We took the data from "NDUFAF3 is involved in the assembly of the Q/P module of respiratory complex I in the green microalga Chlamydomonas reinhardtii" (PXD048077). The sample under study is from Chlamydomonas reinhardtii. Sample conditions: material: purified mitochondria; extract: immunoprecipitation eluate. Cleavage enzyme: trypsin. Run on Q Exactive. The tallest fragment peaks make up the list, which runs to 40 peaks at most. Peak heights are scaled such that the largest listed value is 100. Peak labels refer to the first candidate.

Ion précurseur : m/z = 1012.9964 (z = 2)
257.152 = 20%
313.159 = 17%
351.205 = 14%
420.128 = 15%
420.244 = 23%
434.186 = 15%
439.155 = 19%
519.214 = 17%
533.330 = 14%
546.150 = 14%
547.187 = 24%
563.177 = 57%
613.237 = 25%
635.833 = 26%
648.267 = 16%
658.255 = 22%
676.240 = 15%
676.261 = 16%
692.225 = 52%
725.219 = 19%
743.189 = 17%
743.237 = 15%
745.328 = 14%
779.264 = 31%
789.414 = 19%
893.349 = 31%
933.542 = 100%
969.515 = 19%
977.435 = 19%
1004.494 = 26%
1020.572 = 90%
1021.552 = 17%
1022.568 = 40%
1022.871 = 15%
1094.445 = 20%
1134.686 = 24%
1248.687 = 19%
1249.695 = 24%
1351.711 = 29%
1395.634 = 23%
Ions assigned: 420.244 [y_4], 533.330 [y_5 +L], 933.542 [y_9], 1020.572 [y_10 +S], 1248.687 [y_12 +DI], 676.261 [b_6], 658.255 [b_6-H2O], 648.267 [a_6], 1249.695 [y_12 isotope]
Possible identities: {"LSGC[Carbamidomethyl]EETDISPGFVLSSVK": "90%"}
Modifications: carbamidomethylation on C4
Calculated mass: 2023.9772 Da
Share of listed intensity explained: 31%
Cleavages seen: 6 of 18
Measured neutral mass: 2023.978 Da
Order not shown by the fragments: L1-E6, D8-I9, P11-V14, S16-K19